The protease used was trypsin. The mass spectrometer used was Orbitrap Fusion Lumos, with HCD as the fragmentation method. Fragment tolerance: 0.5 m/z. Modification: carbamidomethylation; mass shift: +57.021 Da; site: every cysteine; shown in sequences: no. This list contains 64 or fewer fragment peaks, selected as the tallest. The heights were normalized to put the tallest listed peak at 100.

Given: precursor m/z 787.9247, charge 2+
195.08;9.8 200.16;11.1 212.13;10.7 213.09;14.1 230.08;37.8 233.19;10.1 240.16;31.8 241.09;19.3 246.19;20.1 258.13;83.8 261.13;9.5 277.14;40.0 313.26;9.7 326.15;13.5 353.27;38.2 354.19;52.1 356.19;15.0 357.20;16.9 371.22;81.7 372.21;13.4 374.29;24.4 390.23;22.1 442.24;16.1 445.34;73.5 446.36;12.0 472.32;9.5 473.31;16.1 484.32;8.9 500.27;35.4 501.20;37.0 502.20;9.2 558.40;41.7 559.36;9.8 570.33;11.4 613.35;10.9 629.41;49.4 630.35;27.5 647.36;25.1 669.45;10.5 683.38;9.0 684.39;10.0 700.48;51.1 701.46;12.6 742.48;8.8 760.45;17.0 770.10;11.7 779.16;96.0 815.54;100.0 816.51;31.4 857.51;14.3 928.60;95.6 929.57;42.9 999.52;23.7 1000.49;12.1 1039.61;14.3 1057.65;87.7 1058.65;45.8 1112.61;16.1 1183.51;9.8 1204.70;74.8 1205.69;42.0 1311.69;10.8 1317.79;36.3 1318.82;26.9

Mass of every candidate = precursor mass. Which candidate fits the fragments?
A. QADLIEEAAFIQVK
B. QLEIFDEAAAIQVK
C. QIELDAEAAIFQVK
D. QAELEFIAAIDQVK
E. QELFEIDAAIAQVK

Choice E (QELFEIDAAIAQVK). b and y ions matched in the spectrum: 3 for A, 9 for B, 5 for C, 5 for D and 15 for E.

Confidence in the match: 0.99
Assignments: 815.54 is y8; 779.16 is precursor-H2O++; 928.60 is y9; 1057.65 is y10; 258.13 is b2; 371.22 is b3; 1204.70 is y11; 445.34 is y4; 354.19 is b3-NH3; 700.48 is y7; 629.41 is y6; 1058.65 is y10 M+1; 929.57 is y9 M+1; 1205.69 is y11 M+1; 558.40 is y5; 353.27 is b3-H2O; 230.08 is a2; 501.20 is b4-NH3; 1317.79 is y12; 500.27 is b4-H2O; 240.16 is b2-H2O; 816.51 is y8 M+1; 1318.82 is y12 M+1; 647.36 is b5; 374.29 is y3; 999.52 is b9-H2O; 246.19 is y2; 760.45 is b6; 357.20 is y3-NH3; 1112.61 is b10-H2O; 356.19 is y3-H2O; 857.51 is b7-H2O; 1039.61 is y10-H2O; 372.21 is b3 M+1; 701.46 is y7 M+1; 446.36 is y4 M+1; 1311.69 is b12-H2O; 559.36 is y5 M+1; 502.20 is b4-NH3 M+1; 742.48 is b6-H2O